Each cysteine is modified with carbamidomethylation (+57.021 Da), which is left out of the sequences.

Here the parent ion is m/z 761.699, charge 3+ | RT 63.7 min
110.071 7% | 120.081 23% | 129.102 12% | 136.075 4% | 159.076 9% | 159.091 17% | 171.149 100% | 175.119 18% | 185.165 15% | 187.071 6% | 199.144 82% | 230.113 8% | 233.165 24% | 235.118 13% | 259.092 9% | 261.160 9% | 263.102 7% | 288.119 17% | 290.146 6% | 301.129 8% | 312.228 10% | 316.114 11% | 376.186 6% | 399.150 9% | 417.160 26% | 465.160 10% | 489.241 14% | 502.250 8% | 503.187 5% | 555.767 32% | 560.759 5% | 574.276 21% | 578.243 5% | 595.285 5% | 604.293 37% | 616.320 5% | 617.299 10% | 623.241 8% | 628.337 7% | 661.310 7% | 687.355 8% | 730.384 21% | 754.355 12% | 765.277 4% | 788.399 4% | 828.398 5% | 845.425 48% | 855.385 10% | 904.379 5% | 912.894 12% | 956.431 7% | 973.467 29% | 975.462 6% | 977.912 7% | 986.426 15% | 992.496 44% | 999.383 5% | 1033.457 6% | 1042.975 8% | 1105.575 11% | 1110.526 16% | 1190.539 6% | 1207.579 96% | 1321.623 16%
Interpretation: VVIFDSDWNPHQDLQAQDR (99%)
Theoretical neutral mass: 2282.0716 Da | Share of listed intensity explained: 67% | Cleavages seen: 14 of 18 | Protein: SWI/SNF-related matrix-associated actin-dependent regulator of chromatin subfamily A member 2 (SMARCA2, P51531) | Position in protein: 1141-1159 | Observed mass: 2282.075 Da | Stretches of unproven order: S6-D7, Q12-D13, A16-Q17
What each peak is:
a2: 171.149
y10: 1207.579
b2: 199.144
y10²⁺: 604.293
y9²⁺: 555.767
y8: 973.467
internal IF-CO: 233.165
imm. F: 120.081
y6: 730.384
y1: 175.119
imm. W: 159.091
y11: 1321.623
y9: 1110.526
y16²⁺: 986.426
y4: 489.241
internal PH: 235.118
y12²⁺: 754.355
y15²⁺: 912.894
internal FDSD: 465.160
b3: 312.228
y14²⁺: 855.385
y5: 617.299
internal IF: 261.160
y17²⁺: 1042.975
internal WN: 301.129
y16-NH3²⁺: 977.912
imm. H: 110.071
internal FD: 263.102
y11²⁺: 661.310
internal IFD: 376.186
y2: 290.146
y10-H2O²⁺: 595.285
internal SDWN: 503.187
y15-NH3²⁺: 904.379

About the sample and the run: The sample comes from Homo sapiens. Conditions of this sample: clinical group: histologically normal; time: adult; material: B cells; extract: basic reversed-phase peptide fractionation; method: basic reversed-phase fractionation, LTQ Orbitrap Elite; fraction: 16. Fragmentation mode: HCD.